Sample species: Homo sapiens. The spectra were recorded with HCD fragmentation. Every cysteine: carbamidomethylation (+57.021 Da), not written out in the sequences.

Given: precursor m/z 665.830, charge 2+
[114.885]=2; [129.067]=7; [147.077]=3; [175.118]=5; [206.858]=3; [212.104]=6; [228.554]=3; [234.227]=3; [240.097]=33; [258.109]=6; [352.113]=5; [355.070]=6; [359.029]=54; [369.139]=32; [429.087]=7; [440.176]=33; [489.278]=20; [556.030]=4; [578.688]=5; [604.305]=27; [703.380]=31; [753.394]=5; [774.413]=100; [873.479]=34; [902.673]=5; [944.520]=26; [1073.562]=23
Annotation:
  175.118 y1 +R
  489.278 y4 +SNL
  604.305 y5 +D
  703.380 y6 +V
  774.413 y7 +A
  873.479 y8 +V
  944.520 y9 +A
  1073.562 y10 +E
  258.109 b2 +EQ
  240.097 b2-H2O
  369.139 b3-H2O
  440.176 b4-H2O
Candidate: EQEAVAVDSNLR (90%)
Molecular formula: C54H91N17O22
Calculated monoisotopic mass: 1329.6525 Da
Matched intensity: 76%
Backbone bonds with an ion: 8 of 11
Source protein: Coiled-coil domain-containing protein 89 (CCDC89, Q8N998)
Taxon: Homo sapiens